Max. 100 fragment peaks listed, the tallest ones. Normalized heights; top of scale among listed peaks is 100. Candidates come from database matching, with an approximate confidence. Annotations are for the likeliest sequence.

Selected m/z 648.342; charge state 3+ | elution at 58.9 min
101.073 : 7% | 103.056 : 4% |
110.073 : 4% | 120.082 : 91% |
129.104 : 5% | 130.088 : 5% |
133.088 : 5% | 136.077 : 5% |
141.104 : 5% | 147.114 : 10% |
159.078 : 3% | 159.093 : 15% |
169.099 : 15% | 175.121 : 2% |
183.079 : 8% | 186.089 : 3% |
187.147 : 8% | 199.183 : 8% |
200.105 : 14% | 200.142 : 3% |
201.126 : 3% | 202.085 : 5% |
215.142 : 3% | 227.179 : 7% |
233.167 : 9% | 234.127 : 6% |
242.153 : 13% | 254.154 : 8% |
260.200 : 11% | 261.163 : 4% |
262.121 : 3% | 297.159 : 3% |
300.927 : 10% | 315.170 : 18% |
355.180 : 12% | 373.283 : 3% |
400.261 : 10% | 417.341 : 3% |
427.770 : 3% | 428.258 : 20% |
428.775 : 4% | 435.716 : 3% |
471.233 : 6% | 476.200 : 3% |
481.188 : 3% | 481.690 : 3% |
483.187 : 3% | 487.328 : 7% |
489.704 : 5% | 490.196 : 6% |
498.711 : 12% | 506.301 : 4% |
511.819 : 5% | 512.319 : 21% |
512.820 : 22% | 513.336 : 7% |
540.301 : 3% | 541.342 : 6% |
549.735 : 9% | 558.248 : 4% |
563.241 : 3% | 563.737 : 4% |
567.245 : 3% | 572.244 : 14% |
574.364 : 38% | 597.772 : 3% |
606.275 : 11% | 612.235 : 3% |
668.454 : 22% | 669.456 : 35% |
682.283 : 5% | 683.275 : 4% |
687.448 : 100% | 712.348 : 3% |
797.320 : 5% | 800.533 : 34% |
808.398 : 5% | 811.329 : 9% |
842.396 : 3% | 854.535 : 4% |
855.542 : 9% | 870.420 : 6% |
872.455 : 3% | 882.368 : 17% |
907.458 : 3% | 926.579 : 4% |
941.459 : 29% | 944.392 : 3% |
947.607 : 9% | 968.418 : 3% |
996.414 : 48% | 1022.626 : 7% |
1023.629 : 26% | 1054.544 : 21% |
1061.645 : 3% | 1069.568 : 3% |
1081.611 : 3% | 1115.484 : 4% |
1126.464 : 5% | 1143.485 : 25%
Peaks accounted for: 687.448 y6, 120.082 immonium F, 996.414 b9, 574.364 y5, 800.533 y7, 1143.485 b10, 428.258 int. ILSN, 315.170 int. LSN, 882.368 b8, 200.105 b2, 572.244 b10^2, 498.711 b9^2, 260.200 y2, 147.114 y1, 811.329 b7, 947.607 y8, 233.167 int. FI-CO, 199.183 int. IL-CO, 183.079 b2-NH3, 187.147 y3^2, 101.073 immonium Q, 227.179 int. IL, 487.328 y4, 234.127 int. NF-CO, 490.196 b9-NH3^2, 130.088 y1-NH3, 682.283 b6, 1126.464 b10-NH3, 202.085 int. SN, 489.704 b9-H2O^2, 129.104 y1-H2O, 563.737 b10-NH3^2, 1115.484 a10, 261.163 int. FI, 110.073 immonium H, 872.455 y15^2, 201.126 int. LS, 483.187 int. TEHD, 968.418 a9, 297.159 int. LSN-H2O, 262.121 int. NF, 563.241 b10-H2O^2, 186.089 int. AN, 1061.645 y9, 373.283 y3
Rank 1: AQTEHDEANFILSNILK
Estimated confidence: 99%
Also possible: none close
Molecular formula: C85H135N23O29 | Theoretical neutral mass: 1941.9796 Da | Explained intensity: 58% | Backbone bonds with an ion: 12 of 16 | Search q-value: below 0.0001 | Measured neutral mass: 1942.004 Da | Residues the ladder does not order: A1-Q2, T3-D6

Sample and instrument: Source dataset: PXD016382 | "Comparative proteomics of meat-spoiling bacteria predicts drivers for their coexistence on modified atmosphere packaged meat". Experimental condition: material: bacterial cells; medium: meat simulation medium; time: exponential growth phase. The peptides result from digestion with trypsin. Which instrument and fragmentation? Q Exactive HF-X and HCD.